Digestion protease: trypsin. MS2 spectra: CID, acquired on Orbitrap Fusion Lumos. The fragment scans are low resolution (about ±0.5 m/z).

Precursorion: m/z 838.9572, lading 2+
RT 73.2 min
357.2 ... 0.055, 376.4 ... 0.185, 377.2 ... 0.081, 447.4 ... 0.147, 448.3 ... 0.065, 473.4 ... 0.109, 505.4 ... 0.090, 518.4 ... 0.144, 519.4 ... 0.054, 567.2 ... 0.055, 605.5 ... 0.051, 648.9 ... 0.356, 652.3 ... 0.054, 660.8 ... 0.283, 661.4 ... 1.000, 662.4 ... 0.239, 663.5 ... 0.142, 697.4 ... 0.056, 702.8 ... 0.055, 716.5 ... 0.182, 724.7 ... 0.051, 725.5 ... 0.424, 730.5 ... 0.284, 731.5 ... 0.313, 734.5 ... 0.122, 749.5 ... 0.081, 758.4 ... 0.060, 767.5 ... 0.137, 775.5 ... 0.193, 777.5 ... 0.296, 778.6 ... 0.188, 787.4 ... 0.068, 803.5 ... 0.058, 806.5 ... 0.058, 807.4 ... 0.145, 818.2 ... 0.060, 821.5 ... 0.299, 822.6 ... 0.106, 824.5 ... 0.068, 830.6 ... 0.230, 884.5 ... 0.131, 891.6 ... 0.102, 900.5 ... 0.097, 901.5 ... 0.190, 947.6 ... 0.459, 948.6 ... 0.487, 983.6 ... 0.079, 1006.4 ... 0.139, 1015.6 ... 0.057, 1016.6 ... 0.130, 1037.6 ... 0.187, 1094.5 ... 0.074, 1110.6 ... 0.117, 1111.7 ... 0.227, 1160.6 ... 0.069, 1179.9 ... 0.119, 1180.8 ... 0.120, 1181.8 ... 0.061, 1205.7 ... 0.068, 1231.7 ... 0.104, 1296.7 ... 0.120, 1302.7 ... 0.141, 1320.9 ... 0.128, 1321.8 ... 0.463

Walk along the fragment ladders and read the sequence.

At charge 2+, a precursor m/z of 838.9572 gives a neutral mass of 1675.900 Da.

Starting from water plus a proton (19.018), the y series reads from the C-terminus:
y1 376.4: +357.4 = K(+229.16)
y2 447.4: +71.0 = A
y3 518.4: +71.0 = A
y4 605.5: +87.1 = S
y5 662.4: +56.9 = G
y6 777.5: +115.1 = D
y8 947.6: +170.1 = a gap consistent with A + V, or G + L/I
y9 1110.6: +163.0 = Y
y11 1320.9: +210.3 = a gap consistent with L/I + P
Gap from the last y ion to MH+: 356.0 = residues left unassigned

b ions, from the N-terminus, starting at a proton (1.007):
b? 357.2: +356.2 = residues left unassigned
b? 730.5: +373.3 = residues left unassigned
b? 787.4: +56.9 = G
b? 900.5: +113.1 = L/I
b? 1015.6: +115.1 = D

These steps get as far as {356.2}{210.3}YGLDGSAAK[TMT6plex], leaving the gaps open. L = Leu or Ile.

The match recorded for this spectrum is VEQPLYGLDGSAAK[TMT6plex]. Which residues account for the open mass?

356.2 = VEQ (calculated 356.170)
210.3 = PL (calculated 210.137)
Calculated mass 1675.898 Da; observed 1675.900 Da.

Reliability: 99%
What each peak is: 376.4 (y1); 447.4 (y2); 518.4 (y3); 605.5 (y4); 662.4 (y5); 777.5 (y6); 947.6 (y8); 1110.6 (y9); 1320.9 (y11); 357.2 (b3); 730.5 (b6); 787.4 (b7); 900.5 (b8); 1015.6 (b9); 1205.7 (y10-H2O); 1302.7 (y11-H2O); 519.4 (y3 isotope); 778.6 (y6 isotope)